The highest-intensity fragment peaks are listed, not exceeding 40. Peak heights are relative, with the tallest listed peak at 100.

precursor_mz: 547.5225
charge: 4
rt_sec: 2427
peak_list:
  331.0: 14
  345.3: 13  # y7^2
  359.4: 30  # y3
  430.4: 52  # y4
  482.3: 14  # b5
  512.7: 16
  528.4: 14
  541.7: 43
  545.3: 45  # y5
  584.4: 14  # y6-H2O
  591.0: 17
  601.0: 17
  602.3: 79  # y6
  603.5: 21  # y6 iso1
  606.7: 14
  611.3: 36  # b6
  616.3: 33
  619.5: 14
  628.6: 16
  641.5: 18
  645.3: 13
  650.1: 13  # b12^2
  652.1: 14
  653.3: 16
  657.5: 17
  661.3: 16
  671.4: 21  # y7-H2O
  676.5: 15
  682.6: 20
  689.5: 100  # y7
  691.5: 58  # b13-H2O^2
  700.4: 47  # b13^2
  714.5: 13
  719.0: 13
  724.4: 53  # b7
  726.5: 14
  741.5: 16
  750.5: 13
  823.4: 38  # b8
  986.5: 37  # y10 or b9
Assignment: TDHGAEIVYKSPTVSGDASPR (0.99)
Chemical formula: C93H147N27O34; Theoretical neutral mass: 2186.0604 Da; Share of listed intensity explained: 63%; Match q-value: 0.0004

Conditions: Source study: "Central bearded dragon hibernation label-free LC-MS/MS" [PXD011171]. Source organism: Pogona vitticeps. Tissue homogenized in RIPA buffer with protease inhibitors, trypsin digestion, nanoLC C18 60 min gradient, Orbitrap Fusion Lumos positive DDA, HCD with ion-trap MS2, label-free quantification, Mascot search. Cleaved with trypsin. Analysis was carried out on Orbitrap Fusion Lumos. Expect fragment mass errors of up to 0.5 m/z.